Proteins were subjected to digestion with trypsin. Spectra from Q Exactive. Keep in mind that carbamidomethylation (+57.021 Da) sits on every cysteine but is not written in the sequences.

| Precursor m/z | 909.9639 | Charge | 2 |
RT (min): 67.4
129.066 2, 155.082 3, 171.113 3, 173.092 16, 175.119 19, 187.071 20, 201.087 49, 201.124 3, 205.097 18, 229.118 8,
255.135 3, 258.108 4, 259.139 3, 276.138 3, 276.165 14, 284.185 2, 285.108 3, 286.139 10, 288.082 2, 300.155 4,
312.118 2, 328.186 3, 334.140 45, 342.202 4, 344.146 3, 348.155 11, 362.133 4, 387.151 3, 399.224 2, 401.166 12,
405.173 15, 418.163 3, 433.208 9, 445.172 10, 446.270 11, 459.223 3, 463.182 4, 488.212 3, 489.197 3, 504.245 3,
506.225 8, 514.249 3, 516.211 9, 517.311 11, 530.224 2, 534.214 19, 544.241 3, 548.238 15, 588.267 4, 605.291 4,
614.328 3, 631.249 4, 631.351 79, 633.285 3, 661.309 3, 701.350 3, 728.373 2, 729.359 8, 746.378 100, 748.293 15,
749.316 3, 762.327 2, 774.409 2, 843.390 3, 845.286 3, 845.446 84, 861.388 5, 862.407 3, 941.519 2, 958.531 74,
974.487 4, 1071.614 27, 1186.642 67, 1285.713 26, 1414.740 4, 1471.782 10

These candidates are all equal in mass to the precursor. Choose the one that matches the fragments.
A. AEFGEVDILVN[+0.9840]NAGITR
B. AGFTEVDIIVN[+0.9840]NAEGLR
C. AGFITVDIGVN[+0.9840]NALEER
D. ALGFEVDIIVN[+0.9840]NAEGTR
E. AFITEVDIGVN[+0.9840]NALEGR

Option A.

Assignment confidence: 0.99
Annotation: internal AG = 129.07, internal GI = 171.11, a2 = 173.09, y1 = 175.12, internal GE = 187.07, b2 = 201.09, internal EV-CO = 201.12, internal FG = 205.10, internal EV = 229.12, y2-NH3 = 259.14, y2 = 276.17, internal GEV = 286.14, internal VDI = 328.19, internal EFG = 334.14, internal DIL = 342.20, internal EVD = 344.15, b3 = 348.16, internal GEVD = 401.17, b4 = 405.17, internal FGEV = 433.21, y4 = 446.27, internal EFGE = 463.18, a5 = 506.23, b5-H2O = 516.21, y5 = 517.31, b5 = 534.21, a6 = 605.29, y6-NH3 = 614.33, y6 = 631.35, b6 = 633.29, y7-H2O = 728.37, y7-NH3 = 729.36, y7 = 746.38, b8-H2O = 843.39, y8 = 845.45, b8 = 861.39, y9 = 958.53, b9 = 974.49, y10 = 1071.61, y11 = 1186.64, y12 = 1285.71, y13 = 1414.74, y14 = 1471.78